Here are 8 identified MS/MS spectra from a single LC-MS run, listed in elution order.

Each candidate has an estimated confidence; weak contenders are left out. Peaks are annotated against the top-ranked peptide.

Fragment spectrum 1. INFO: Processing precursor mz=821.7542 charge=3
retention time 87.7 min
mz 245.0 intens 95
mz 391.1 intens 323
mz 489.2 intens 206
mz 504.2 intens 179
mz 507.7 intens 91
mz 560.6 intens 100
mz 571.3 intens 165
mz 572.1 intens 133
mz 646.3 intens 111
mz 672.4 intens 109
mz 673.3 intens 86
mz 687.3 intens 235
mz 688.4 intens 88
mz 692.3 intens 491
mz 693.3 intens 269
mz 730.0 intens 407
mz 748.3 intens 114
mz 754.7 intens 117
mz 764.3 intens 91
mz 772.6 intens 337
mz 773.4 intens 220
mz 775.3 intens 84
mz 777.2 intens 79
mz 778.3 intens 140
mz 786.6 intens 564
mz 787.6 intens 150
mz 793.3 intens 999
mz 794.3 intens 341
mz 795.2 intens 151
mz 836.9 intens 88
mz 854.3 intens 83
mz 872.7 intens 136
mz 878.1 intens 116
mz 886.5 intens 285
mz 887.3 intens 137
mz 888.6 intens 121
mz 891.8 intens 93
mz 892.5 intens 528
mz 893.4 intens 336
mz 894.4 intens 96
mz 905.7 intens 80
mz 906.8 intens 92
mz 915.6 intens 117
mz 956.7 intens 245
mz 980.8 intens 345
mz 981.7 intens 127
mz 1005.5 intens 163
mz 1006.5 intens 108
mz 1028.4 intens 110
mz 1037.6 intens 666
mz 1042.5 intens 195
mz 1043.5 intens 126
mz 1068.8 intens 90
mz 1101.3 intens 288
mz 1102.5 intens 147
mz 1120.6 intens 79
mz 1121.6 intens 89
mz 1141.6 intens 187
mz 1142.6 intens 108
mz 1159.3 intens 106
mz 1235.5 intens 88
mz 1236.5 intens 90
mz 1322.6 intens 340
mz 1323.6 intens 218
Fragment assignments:
- y3, 391.1
- y4, 504.2
- y6, 692.3
- y7, 793.3
- y8, 892.5
- y9, 1005.5
- y10, 1120.6
- y11, 1235.5
- y12, 1322.6
- y20++, 1068.8
- b6, 687.3
- b10, 1042.5
- b11, 1141.6
- b11++, 571.3
- b13++, 672.4
- b14++, 730.0
- b15++, 786.6
- b17++, 886.5
- b19++, 980.8
- b21++, 1101.3
- y2-H2O, 245.0
- y7-H2O, 775.3
- b15-H2O++, 777.2
- b18-H2O++, 905.7
- b6 isotope, 688.4
- y6 isotope, 693.3
- y7 isotope, 794.3
- y8 isotope, 893.4
- y9 isotope, 1006.5
- b10 isotope, 1043.5
- b11 isotope, 1142.6
- y12 isotope, 1323.6
Possible sequences:
* AKKIMDQGGLVSDDIVTGMIKDE	0.99

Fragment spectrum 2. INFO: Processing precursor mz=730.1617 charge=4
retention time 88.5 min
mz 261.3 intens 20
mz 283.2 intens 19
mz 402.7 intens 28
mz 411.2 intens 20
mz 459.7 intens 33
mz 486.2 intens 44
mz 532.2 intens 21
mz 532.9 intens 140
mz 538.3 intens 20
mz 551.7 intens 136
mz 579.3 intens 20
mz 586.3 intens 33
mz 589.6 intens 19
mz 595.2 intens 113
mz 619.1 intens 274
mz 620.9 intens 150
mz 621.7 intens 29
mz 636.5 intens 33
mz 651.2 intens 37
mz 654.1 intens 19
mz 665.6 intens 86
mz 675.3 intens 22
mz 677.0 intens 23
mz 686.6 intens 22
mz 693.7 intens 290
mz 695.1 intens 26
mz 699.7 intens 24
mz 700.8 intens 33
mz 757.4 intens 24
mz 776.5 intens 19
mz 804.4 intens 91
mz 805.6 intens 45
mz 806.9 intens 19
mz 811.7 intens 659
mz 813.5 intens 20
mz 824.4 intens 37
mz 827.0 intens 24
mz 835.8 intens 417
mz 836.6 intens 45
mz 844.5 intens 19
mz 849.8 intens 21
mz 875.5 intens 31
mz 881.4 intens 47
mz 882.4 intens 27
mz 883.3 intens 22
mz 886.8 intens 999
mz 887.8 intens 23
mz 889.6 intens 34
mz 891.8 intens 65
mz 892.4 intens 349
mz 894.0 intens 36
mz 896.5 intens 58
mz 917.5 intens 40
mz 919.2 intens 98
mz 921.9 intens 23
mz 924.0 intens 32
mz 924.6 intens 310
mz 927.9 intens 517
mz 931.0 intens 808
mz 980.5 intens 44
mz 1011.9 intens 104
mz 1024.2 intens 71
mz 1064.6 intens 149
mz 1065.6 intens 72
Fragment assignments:
- y2, 261.3
- y4, 486.2
- y8, 896.5
- y10, 1064.6
- y10++, 532.9
- y16++, 824.4
- b15++, 835.8
- b16++, 892.4
- b16+++, 595.2
- b17++, 927.9
- b17+++, 619.1
- b19++, 1011.9
- b23+++, 811.7
- b25+++, 886.8
- b26+++ or a8, 924.6
- y10 isotope, 1065.6
Possible sequences:
* LVRDNKLIGNFQLTGIAPAPKGQPQIE	0.90

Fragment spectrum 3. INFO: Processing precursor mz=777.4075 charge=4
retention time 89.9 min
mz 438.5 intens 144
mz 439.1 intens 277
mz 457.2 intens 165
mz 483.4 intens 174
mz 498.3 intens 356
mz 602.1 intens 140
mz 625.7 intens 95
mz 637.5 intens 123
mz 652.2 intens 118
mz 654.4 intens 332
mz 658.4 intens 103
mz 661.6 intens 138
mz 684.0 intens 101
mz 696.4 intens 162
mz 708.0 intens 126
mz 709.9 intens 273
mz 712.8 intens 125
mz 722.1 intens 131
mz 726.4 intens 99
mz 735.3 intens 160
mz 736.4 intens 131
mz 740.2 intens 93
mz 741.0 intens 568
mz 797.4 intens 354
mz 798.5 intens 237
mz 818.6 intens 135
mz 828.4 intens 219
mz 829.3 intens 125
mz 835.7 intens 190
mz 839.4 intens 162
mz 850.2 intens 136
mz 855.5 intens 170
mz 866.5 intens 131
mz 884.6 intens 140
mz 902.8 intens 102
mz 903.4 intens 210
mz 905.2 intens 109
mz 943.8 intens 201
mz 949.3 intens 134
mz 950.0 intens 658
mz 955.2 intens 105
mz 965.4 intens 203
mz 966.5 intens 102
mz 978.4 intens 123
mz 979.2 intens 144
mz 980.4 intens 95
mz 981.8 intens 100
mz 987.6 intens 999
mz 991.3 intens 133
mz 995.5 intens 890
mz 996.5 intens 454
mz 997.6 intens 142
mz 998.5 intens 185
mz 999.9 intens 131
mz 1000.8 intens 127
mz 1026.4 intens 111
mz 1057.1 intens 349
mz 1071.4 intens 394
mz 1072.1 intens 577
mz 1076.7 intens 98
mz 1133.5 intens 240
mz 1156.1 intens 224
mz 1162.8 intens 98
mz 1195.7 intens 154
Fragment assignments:
- y6, 654.4
- y9, 995.5
- y9++, 498.3
- y17++, 839.4
- y18++, 903.4
- y20++, 987.6
- y22++, 1071.4
- y24++, 1156.1
- b6, 457.2
- b10, 797.4
- b12, 965.4
- b14, 1133.5
- b24++, 999.9
- b27++, 1162.8
- b6-H2O, 439.1
- b10 isotope, 798.5
- b12 isotope, 966.5
- y9 isotope, 996.5
Possible sequences:
* TAAAAAPAATPAPAPAQTSAPAAALPDEPPKALE	0.90

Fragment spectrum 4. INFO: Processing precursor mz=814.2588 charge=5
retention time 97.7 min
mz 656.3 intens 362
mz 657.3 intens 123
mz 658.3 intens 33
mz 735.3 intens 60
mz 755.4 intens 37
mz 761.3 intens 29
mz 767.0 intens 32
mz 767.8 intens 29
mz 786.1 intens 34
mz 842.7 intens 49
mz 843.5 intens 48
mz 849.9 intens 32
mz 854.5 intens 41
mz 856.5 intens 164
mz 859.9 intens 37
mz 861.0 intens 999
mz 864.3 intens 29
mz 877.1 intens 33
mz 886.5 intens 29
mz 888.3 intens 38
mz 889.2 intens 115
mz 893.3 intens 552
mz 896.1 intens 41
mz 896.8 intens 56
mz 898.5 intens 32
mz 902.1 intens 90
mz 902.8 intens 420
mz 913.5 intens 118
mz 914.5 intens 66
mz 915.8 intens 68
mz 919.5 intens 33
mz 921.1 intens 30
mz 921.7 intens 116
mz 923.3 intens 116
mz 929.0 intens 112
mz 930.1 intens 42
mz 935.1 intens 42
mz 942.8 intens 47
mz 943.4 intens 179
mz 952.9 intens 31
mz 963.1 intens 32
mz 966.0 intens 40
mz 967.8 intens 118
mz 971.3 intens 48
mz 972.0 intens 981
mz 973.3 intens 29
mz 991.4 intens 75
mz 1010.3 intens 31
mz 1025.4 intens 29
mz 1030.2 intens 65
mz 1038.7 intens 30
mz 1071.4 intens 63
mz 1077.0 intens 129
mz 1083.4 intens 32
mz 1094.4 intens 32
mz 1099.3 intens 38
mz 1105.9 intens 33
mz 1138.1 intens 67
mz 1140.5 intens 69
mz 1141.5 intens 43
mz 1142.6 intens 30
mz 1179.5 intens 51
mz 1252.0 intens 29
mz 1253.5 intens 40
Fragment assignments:
- y6, 656.3
- y7, 755.4
- y8, 856.5
- y9, 913.5
- y12, 1140.5
- y6 isotope, 657.3
- y9 isotope, 914.5
- y12 isotope, 1141.5
Possible sequences:
* AIDSIEPPARPTDKPLRLPLQDVYKIGGIGTVPVGRVE	0.90

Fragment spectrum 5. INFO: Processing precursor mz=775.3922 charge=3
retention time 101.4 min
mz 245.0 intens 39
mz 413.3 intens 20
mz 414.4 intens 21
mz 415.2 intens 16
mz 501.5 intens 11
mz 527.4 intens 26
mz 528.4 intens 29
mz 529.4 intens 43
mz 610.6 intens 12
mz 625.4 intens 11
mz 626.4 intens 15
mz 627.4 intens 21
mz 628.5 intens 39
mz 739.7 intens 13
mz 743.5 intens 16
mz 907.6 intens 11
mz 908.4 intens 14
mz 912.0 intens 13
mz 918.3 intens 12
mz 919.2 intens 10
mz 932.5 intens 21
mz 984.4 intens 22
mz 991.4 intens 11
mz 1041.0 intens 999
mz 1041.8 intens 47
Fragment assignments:
- y2, 245.0
- b19++, 984.4
- b20++, 1041.0
Possible sequences:
* IGM[Oxidation]GIHNEPGTFKSSPLPSIPE	0.90

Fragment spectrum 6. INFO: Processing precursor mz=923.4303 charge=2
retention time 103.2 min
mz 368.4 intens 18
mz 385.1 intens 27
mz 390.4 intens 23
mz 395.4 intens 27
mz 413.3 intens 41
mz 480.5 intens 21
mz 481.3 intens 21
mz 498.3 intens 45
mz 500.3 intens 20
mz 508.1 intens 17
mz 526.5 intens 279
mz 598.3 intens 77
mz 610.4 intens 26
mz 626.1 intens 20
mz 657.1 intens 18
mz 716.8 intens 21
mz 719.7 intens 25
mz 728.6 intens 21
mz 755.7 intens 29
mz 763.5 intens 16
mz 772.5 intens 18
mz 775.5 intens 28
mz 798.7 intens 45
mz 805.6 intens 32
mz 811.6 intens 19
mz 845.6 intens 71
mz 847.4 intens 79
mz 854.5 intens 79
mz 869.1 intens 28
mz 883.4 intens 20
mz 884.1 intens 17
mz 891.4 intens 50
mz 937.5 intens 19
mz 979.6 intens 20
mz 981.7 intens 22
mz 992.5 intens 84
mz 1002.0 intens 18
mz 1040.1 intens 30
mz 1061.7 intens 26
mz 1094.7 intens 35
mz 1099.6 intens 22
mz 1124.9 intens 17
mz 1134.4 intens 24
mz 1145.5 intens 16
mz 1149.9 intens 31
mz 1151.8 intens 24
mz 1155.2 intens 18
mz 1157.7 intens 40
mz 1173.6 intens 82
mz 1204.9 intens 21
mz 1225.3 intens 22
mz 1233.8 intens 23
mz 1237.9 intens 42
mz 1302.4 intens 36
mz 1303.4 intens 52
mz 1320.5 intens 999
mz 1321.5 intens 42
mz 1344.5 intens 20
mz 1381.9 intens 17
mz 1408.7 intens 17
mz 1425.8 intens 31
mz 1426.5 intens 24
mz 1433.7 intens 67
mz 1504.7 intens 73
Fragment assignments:
- y8, 891.4
- y9, 992.5
- y12, 1320.5
- y13, 1433.7
- y14, 1504.7
- b4, 413.3
- b5, 526.5
- b8, 854.5
- b13, 1425.8
- b9-H2O, 937.5
- b13-NH3, 1408.7
- a5, 498.3
- y12 isotope, 1321.5
Possible sequences:
* IDIALPC[Carbamidomethyl]ATQNEVSGEE	0.90

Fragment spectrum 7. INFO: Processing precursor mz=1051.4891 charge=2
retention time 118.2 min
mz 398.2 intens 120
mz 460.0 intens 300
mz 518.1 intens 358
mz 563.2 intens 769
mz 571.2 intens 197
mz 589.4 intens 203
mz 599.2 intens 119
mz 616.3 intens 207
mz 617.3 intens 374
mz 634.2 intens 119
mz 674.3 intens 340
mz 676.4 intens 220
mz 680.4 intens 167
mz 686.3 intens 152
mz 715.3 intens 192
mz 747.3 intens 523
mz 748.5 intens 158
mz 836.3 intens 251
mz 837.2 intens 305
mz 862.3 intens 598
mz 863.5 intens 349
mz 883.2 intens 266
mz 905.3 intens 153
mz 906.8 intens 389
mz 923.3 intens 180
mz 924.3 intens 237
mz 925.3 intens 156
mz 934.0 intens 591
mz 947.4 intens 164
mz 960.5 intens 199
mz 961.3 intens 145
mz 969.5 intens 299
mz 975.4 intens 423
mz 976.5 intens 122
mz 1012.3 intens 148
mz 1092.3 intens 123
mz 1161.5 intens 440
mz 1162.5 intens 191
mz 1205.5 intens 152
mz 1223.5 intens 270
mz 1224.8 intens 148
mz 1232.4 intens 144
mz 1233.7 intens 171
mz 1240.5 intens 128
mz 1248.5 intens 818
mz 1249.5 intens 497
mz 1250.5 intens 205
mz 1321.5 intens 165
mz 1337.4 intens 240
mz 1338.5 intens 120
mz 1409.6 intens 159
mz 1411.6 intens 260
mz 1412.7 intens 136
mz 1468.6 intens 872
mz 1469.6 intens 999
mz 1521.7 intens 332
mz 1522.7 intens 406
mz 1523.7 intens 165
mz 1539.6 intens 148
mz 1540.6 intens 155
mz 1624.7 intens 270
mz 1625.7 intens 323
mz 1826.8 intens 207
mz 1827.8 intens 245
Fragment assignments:
- y5, 563.2
- y6, 676.4
- y7, 747.3
- y8, 862.3
- y9, 975.4
- y10, 1161.5
- y11, 1248.5
- y12, 1411.6
- y13, 1468.6
- y15, 1624.7
- y17, 1826.8
- b6, 634.2
- b11, 1240.5
- b14, 1539.6
- b4-H2O, 460.0
- b5-NH3, 518.1
- b8-H2O, 836.3
- b8-NH3, 837.2
- b9-H2O, 923.3
- b9-NH3, 924.3
- b11-NH3, 1223.5
- b12-H2O, 1337.4
- b13-NH3, 1409.6
- b14-H2O, 1521.7
- y8 isotope, 863.5
- b9-NH3 isotope, 925.3
- y9 isotope, 976.5
- y10 isotope, 1162.5
- y11 isotope, 1249.5
- y12 isotope, 1412.7
- y13 isotope, 1469.6
- b14 isotope, 1540.6
- y15 isotope, 1625.7
- y17 isotope, 1827.8
Possible sequences:
* QFSDGVGYSWIDALKDTAE	0.99

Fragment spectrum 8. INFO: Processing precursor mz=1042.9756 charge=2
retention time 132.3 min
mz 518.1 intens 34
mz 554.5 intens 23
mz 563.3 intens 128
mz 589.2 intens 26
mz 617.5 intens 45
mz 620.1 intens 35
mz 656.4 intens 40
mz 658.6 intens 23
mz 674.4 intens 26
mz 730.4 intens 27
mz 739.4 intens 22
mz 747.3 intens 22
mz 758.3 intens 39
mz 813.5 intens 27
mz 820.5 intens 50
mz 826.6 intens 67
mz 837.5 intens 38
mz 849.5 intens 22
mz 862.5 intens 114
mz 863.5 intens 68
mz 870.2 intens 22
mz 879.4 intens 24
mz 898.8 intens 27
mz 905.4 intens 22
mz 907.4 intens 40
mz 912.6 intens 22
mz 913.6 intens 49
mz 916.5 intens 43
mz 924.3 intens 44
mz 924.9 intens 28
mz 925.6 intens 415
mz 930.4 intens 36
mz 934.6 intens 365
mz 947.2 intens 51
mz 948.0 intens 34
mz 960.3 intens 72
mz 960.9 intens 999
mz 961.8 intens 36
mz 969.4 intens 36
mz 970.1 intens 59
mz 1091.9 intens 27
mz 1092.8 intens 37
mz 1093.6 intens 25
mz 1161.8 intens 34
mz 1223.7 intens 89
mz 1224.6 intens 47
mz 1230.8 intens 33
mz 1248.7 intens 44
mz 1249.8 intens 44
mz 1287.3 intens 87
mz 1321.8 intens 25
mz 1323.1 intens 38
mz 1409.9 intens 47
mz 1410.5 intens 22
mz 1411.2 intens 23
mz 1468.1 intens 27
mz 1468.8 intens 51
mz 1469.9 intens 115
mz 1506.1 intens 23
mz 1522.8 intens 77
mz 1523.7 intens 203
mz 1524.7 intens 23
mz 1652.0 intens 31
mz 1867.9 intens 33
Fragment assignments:
- y5, 563.3
- y8, 862.5
- y10, 1161.8
- y11, 1248.7
- y13, 1468.8
- b6, 617.5
- b7, 674.4
- b8, 837.5
- b11, 1223.7
- b14, 1522.8
- y7-NH3, 730.4
- y11-H2O, 1230.8
- b7-H2O, 656.4
- b8-NH3, 820.5
- b9-NH3, 907.4
- y8 isotope, 863.5
- b11 isotope, 1224.6
Possible sequences:
* [Gln->pyro-Glu]-QFSDGVGYSWIDALKDTAE	0.99

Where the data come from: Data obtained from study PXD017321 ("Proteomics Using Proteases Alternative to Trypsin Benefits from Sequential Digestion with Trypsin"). Organism of origin: Schizosaccharomyces pombe OY26. The sample: strain: oy26; material: whole cell lysate; extract: in-gel digest with GluC. The enzyme used for digestion was Glu-C. Instrument: LTQ Orbitrap Elite; fragmentation: CID. The fragment scans are low resolution (about ±0.5 m/z).